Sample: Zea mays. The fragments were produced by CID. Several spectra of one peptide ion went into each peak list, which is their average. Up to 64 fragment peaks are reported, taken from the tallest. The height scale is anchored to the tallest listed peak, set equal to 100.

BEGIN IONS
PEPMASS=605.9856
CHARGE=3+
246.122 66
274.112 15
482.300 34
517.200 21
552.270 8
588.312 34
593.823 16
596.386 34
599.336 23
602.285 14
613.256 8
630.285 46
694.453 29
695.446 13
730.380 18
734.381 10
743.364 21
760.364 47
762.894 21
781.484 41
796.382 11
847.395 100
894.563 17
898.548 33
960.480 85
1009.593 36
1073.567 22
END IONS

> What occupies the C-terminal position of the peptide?
R (arginine).

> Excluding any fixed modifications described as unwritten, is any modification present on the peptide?
Yes. Reportable: carbamidomethylation on C1.

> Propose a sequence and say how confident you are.
C(+57.02)IENILILSGDHLYR (very strong)

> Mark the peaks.
a2 246.122
b4 517.200
y4 588.312
y10^2 593.823
a5 602.285
b5-NH3 613.256
b5 630.285
b6 743.364
y6 760.364
y13-H2O^2 762.894
y7 847.395
y8 960.480
y9 1073.567

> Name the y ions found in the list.
y4, y6, y7, y8, y9 and y10.